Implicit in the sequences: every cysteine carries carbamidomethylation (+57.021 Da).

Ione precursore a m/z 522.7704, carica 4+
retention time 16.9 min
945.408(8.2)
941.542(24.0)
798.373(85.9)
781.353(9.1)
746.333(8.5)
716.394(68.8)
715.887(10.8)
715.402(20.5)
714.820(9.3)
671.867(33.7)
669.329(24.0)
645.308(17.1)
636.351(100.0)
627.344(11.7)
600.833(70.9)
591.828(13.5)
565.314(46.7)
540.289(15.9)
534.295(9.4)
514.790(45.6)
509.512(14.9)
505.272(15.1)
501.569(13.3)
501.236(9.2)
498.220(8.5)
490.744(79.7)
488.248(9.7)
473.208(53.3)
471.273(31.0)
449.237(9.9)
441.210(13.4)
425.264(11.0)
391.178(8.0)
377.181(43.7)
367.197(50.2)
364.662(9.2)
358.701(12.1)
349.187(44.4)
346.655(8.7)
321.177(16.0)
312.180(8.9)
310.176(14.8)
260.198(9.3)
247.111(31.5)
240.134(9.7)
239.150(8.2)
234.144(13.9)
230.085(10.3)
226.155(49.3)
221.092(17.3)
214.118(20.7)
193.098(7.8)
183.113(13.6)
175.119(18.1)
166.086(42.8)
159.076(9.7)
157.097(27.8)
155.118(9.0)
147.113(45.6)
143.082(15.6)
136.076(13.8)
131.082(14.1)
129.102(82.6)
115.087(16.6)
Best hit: QKEEGSSAAATSPKPAVQSSK
Assignment confidence: 99%
Theoretical neutral mass: 2087.0495 Da; Mass error: +1.4 ppm; Intensity explained: 44%; Backbone bonds with an ion: 12 of 20; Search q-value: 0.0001; Organism: Marchantia polymorpha
Fragment matches: 129.10 = y1-18, 147.11 = y1, 214.12 = AAA internal, 234.14 = y2, 239.15 = b2-18, 240.13 = b2-17, 310.18 = y6(2+), 321.18 = y3, 358.70 = y7(2+), 364.66 = b7-18(2+), 449.24 = y4, 471.27 = y9(2+), 498.22 = b4-17, 514.79 = y10(2+), 565.31 = y11(2+), 591.83 = y12-18(2+), 600.83 = y12(2+), 627.34 = y13-18(2+), 636.35 = y13(2+), 671.87 = y14(2+), 716.39 = y7, 746.33 = b7, 941.54 = y9
Likely interfering peptide: VM[Oxidation]EEDLHR [z=2] - 175.12 = y1, 247.11 = b2, 312.18 = y2, 425.26 = y3, 540.29 = y4, 669.33 = y5, 798.37 = y6, 945.41 = y7

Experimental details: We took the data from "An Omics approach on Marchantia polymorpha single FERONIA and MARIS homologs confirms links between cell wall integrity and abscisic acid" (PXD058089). Derived from Marchantia polymorpha. The sample: run type: fraction series; material: thallus with rhizoids; pooled conditions: Tak-1, Tak-2, Mpfer-1, Mpmri-1; extract: strong cation exchange fractionation; fraction: SCX fraction 7. Enzyme: trypsin. Instrument: Q Exactive Plus; fragmentation: HCD.